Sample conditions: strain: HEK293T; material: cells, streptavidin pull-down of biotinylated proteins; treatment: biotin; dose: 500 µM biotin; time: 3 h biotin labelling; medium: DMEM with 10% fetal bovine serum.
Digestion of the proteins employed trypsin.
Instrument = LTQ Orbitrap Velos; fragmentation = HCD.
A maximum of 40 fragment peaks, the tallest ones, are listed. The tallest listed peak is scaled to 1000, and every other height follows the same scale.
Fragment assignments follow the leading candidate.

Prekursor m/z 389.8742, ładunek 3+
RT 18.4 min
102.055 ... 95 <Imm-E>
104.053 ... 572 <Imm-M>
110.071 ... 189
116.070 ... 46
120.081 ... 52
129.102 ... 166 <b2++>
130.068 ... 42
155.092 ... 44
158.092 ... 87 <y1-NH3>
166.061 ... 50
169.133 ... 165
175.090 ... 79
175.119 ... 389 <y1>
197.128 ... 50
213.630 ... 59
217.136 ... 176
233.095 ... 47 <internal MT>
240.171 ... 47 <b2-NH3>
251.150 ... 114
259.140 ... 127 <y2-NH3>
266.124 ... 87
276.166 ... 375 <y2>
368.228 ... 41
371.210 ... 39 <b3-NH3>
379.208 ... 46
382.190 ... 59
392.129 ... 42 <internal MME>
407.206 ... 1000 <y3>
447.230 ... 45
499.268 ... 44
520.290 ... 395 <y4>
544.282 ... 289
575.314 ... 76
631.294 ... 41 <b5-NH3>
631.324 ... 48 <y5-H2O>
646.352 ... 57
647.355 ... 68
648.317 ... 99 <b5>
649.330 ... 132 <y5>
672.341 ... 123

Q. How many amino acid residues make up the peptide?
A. It contains 9 residues.

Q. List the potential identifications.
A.
- KKMMEIMTR (99%)

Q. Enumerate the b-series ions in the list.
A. b2 and b5.

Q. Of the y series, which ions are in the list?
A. y1, y2, y3, y4 and y5.